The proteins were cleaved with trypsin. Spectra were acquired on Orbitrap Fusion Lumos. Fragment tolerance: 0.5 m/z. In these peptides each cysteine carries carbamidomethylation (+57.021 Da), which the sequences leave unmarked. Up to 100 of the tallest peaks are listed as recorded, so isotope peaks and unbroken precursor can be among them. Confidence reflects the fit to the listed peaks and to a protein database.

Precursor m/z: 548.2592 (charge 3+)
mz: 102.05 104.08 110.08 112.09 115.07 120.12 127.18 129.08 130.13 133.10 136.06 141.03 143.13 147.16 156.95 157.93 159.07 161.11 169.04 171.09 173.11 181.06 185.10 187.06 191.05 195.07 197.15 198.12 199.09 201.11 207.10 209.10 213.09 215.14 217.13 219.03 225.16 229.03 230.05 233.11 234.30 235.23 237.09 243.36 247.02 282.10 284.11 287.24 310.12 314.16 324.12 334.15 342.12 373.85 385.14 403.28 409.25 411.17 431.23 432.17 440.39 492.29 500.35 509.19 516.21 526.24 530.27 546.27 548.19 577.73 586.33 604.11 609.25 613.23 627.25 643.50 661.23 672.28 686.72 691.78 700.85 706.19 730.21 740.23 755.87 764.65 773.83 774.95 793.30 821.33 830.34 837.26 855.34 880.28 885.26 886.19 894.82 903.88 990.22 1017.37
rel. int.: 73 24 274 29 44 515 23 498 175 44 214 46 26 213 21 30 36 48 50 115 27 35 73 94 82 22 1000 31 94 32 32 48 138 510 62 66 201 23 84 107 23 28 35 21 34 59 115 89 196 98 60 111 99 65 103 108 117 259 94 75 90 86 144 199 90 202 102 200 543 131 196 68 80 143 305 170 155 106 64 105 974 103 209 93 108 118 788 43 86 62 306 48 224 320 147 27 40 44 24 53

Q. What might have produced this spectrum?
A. EIGGDGMKDITDTYK
Probability: 99%
Lower-ranked matches: n/a

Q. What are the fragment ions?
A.
- 102.05: a1
- 104.08: imm(M)
- 129.08: y1-H2O
- 136.06: imm(Y)
- 147.16: y1
- 215.14: a2
- 225.16: b2-H2O
- 282.10: b3-H2O
- 310.12: y2
- 314.16: y5^2
- 411.17: y3
- 492.29: y8^2
- 509.19: y4-NH3 or b10^2
- 526.24: y4
- 586.33: y10^2
- 609.25: y5-H2O
- 627.25: y5
- 672.28: y12^2
- 700.85: y13^2
- 855.34: y7

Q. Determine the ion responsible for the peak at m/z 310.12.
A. m/z 310.12 is assigned as y2, that is, the last 2 residues (YK), charge 1+.

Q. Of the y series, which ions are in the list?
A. y1, y2, y3, y4, y5, y7, y8, y10, y12 and y13.